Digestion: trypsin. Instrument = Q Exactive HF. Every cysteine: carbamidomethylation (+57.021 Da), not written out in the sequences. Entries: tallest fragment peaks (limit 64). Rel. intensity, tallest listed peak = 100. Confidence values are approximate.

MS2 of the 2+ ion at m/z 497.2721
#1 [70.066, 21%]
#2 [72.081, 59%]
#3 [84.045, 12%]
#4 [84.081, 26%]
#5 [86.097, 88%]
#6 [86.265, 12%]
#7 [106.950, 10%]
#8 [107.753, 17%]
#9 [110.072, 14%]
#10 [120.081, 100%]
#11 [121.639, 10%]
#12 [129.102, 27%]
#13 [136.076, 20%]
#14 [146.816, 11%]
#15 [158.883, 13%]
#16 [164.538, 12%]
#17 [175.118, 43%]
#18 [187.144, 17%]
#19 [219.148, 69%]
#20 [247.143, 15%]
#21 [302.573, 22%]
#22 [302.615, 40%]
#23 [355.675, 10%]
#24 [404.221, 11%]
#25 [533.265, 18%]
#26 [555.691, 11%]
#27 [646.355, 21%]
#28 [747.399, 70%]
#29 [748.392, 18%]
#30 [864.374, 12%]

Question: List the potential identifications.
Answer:
#1 VFTLEQTR - 99%

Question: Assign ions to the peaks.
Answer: 175.118 = y1 | 404.221 = y3 | 533.265 = y4 | 646.355 = y5 | 747.399 = y6 | 247.143 = b2 | 219.148 = a2 | 72.081 = immonium V | 84.045 = immonium E-H2O | 86.097 = immonium L/I | 120.081 = immonium F